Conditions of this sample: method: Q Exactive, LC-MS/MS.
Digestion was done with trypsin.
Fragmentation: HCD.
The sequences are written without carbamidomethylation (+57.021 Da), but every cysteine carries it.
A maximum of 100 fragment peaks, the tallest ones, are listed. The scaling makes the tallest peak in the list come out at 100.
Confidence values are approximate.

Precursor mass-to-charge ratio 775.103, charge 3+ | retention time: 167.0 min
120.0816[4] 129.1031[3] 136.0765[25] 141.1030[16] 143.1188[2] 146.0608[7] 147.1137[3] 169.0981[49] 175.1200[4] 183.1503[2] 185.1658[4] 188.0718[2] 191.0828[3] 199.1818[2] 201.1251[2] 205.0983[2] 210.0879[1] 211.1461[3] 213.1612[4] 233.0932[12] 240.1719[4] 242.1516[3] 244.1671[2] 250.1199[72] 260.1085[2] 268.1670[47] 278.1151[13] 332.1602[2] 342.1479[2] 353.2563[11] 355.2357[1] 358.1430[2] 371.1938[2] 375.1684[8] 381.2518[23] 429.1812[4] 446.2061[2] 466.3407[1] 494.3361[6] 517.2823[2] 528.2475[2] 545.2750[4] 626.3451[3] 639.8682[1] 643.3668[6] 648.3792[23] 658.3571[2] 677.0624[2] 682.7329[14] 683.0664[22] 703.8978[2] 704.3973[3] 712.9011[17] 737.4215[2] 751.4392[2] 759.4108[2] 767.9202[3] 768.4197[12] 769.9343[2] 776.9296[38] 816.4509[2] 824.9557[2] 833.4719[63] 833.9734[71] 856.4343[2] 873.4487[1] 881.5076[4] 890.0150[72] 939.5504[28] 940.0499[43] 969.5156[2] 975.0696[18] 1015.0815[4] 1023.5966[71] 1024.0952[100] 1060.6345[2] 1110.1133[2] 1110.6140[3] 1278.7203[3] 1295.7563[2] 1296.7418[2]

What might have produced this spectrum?
NYPAVIIQEPLVLTEPTRNR
Estimated confidence: 99%

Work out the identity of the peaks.
136.08 immonium Y; 141.10 internal-PA-CO; 169.10 internal-PA; 175.12 y(1); 183.15 internal-PL-CO; 185.17 internal-VI-CO; 211.15 internal-PL; 213.16 internal-VI; 242.15 internal-IQ; 250.12 a(2); 268.17 internal-PAV; 278.12 b(2); 332.16 internal-YPA; 355.24 internal-IIQ; 358.14 b(3)-NH3; 371.19 internal-IQE; 375.17 b(3); 381.25 internal-PAVI; 429.18 b(4)-NH3; 446.21 b(4); 494.34 internal-PAVII; 517.28 a(5); 528.25 b(5)-NH3; 545.28 b(5); 626.35 y(5)-NH3; 639.87 y(11)-NH3^2; 643.37 y(5); 648.38 y(11)^2; 658.36 b(6); 682.73 y(18)^3; 683.07 y(18)^3 13C; 703.90 y(12)-H2O^2; 712.90 y(12)^2; 767.92 y(13)-H2O^2; 768.42 y(13)-NH3^2; 776.93 y(13)^2; 824.96 y(14)-NH3^2; 833.47 y(14)^2; 833.97 y(14)^2 13C; 856.43 y(7)-NH3; 881.51 y(15)-NH3^2; 890.02 y(15)^2; 939.55 y(16)^2; 940.05 y(16)^2 13C; 969.52 y(8)-NH3; 975.07 y(17)^2; 1015.08 y(18)-NH3^2; 1023.60 y(18)^2; 1024.10 y(18)^2 13C; 1278.72 y(11)-NH3; 1295.76 y(11)